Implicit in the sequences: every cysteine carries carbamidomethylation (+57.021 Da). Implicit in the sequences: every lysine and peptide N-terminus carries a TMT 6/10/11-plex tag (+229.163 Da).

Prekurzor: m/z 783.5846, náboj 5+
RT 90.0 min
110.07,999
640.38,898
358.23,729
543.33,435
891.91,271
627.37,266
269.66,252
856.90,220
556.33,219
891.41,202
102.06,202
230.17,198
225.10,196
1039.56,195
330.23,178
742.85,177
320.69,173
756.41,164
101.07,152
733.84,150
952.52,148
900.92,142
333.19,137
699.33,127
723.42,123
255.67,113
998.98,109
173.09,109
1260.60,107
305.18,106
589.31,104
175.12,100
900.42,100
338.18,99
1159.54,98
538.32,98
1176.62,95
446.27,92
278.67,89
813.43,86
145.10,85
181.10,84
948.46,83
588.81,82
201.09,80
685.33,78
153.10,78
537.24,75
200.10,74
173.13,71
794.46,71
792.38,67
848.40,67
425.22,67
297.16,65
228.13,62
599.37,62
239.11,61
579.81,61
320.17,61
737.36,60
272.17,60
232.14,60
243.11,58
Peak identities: immonium Q (101.07), immonium E (102.06), immonium H (110.07), int. TA-CO (145.10), int. TA (173.09), y1 (175.12), int. AQ (200.10), int. AE (201.09), int. HS (225.10), int. NL (228.13), intact tag (230.17), y2 (232.14), int. TH (239.11), int. QN (243.11), y5^2 (272.17), int. SLH-H2O (320.17), y6^2 (320.69), a1 (330.23), y3 (333.19), int. SLH (338.18), b1 (358.23), int. THSV (425.22), y4 (446.27), b3-H2O (538.32), y5 (543.33), b3 (556.33), y12-H3PO4^2 (588.81), y12-H3PO4^2 M+1 (589.31), a4 (599.37), b4 (627.37), y6 (640.38), y13-H2O^2 (685.33), b12^2 (699.33), y7-H3PO4 (723.42), b13-H2O^2 (733.84), b13^2 (742.85), b5 (756.41), b14^2 (792.38), y8-H3PO4 (794.46), b6 (813.43), b15-NH3^2 (848.40), b15^2 (856.90), b16-H2O^2 (891.41), b16-H2O^2 M+1 (891.91), b16^2 (900.42), b16^2 M+1 (900.92), b17-NH3^2 (948.46), y10-H3PO4 (952.52), y11-H3PO4 (1039.56), b10 (1159.54), y12-H3PO4 (1176.62), b11 (1260.60)
Proposed peptide: QPTAEGSGSDTHSVESLTAQNLSLHSGTAT(ph)PPLTGR - 0.98
Mods: phosphorylation on T30; Chemical formula: C157[13C]4H263N47[15N]O63P; Calculated monoisotopic mass: 3912.8694 Da; Explained intensity: 89%; Observed mass: 3912.887 Da

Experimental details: The sample analysed here came from Mus musculus. Sample conditions: method: TMT labelled, phosphopeptide enrichment, LC-MS/MS. Proteins were proteolysed with trypsin. Note that fragmentation was by HCD.